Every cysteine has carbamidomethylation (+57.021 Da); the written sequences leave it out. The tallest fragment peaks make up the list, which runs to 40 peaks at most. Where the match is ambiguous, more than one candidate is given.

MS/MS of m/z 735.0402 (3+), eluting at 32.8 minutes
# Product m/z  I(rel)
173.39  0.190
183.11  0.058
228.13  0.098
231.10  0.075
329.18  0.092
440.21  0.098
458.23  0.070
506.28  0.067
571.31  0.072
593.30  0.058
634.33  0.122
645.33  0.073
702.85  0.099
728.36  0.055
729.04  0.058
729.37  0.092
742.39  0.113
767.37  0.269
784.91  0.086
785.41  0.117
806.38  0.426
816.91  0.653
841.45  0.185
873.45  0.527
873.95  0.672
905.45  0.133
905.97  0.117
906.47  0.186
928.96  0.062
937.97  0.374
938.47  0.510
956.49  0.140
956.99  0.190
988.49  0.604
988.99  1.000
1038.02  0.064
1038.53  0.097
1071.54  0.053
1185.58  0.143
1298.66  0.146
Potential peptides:
#1 GAVTEIVEDRDLVGDQAM(ox)IR | 99%
Modifications: oxidation on M18; Molecular formula: C91H155N27O34S; Theoretical neutral mass: 2202.0950 Da; Matched intensity: 96%; Bond coverage: 13 of 19; Source protein: Bifunctional protein GlmU (glmU2, A0A0D8FUV3); Species: Ferrimicrobium acidiphilum; Order taken from the database: G1-A2, R10-D11, G14-D15, A17-R20
What each peak is:
mz,ion
988.99,y17++ isotope
873.95,y15++ isotope
816.91,y14++
988.49,y17++
873.45,y15++
938.47,y16++ isotope
806.38,y7+
937.97,y16++
767.37,y13++
956.99,y17-CH4SO++ isotope
906.47,y16-CH4SO++ isotope
841.45,y8-CH4SO+
1298.66,b12+
1185.58,b11+
956.49,y17-CH4SO++
905.45,y8+
634.33,y5+
785.41,y14-CH4SO++ isotope
905.97,y16-CH4SO++
742.39,y7-CH4SO+
702.85,y12++
228.13,b3+
440.21,b5-H2O+
1038.53,y18++ isotope
329.18,b4+
729.37,precursor-NH3+++
784.91,y14-CH4SO++
231.10,internal-TE
645.33,y11++
571.31,b6+
458.23,b5+
506.28,y4+
1038.02,y18++
928.96,y16-H2O++
729.04,precursor-H2O+++
593.30,b11++

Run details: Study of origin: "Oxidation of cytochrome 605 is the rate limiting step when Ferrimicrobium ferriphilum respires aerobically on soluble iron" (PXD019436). Sample source (organism): Ferrimicrobium acidiphilum DSM 19497. Conditions of this sample: run type: fraction series; strain: DSM 19497; material: cells; fraction: basic reverse phase fraction 05. The proteins underwent trypsin digestion. The instrument in this experiment was Orbitrap Fusion; ions were fragmented by HCD.